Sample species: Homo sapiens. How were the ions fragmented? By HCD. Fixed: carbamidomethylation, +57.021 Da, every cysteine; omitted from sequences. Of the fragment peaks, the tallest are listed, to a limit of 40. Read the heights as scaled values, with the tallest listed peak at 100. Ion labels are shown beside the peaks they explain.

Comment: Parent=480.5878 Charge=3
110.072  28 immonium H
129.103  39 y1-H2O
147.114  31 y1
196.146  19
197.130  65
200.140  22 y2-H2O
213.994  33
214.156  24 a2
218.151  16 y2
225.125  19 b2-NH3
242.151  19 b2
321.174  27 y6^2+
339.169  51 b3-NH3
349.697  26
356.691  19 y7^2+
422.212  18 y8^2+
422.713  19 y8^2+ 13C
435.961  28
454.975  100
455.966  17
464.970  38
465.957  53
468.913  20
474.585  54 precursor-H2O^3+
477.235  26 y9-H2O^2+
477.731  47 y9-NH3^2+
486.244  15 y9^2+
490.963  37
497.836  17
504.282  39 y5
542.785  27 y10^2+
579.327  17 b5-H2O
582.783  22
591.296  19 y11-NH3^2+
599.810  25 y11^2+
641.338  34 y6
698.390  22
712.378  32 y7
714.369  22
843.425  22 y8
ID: QLNLQMAHSAQAK 99%
Modified residues: none
Monoisotopic mass: 1438.7351 Da
Mass error: +4.5 ppm
Bond coverage: 9 of 12
Protein's organism: Homo sapiens
Neutral mass: 1438.742 Da